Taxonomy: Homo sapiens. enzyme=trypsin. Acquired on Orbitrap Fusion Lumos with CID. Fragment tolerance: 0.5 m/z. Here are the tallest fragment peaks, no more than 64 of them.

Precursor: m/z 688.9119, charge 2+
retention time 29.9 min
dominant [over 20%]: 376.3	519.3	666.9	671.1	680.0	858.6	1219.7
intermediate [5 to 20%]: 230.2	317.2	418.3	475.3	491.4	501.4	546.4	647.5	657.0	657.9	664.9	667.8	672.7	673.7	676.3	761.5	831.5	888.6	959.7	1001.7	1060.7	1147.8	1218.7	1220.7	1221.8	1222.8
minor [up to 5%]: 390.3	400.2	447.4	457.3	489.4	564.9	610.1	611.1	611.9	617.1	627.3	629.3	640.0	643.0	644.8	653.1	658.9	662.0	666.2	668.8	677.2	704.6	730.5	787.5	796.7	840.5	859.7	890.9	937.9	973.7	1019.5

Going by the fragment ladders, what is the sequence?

The precursor sits at m/z 688.9119 with charge 2+, so the neutral mass is 1375.809 Da.

y series (read from the C-terminus; start 19.018, water plus a proton):
y1 376.3: +357.3 = K(+229.16)
y2 489.4: +113.1 = L/I
y3 546.4: +57.0 = G
y4 647.5: +101.1 = T
y5 704.6: +57.1 = G
y6 761.5: +56.9 = G
y7 858.6: +97.1 = P
y8 959.7: +101.1 = T
y9 1060.7: +101.0 = T
From the final y ion to the full peptide (MH+): 316.1 = S with the terminal +229.16

From a start of one proton (1.007), the b ions read from the N-terminal end:
b1 317.2: +316.2 = S with the terminal +229.16
b2 418.3: +101.1 = T
b3 519.3: +101.0 = T
b 730.5: +211.2 = a mass that would fit N + P
b 831.5: +101.0 = T
b 888.6: +57.1 = G
b 1001.7: +113.1 = L/I
End of the b ladder to MH+ - H2O: 357.1 = K(+229.16)

With a calculated mass of 1375.808 Da, (tmt)-STTPGGTGIK(tmt) is the matched peptide. The mass differences alone cannot distinguish L from I.

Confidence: very strong, 99%
Peak identities: b1 (317.2) | y1 (376.3) | a2 (390.3) | b2-18 (400.2) | b2 (418.3) | y2 (489.4) | a3 (491.4) | b3-18 (501.4) | b3 (519.3) | y3 (546.4) | y4 (647.5) | precursor-18^2 (680.0) | y5 (704.6) | b6 (730.5) | y6 (761.5) | b7 (831.5) | y7-18 (840.5) | y7 (858.6) | y7 isotope (859.7) | b8 (888.6) | y8 (959.7) | a9 (973.7) | b9 (1001.7) | y9 (1060.7)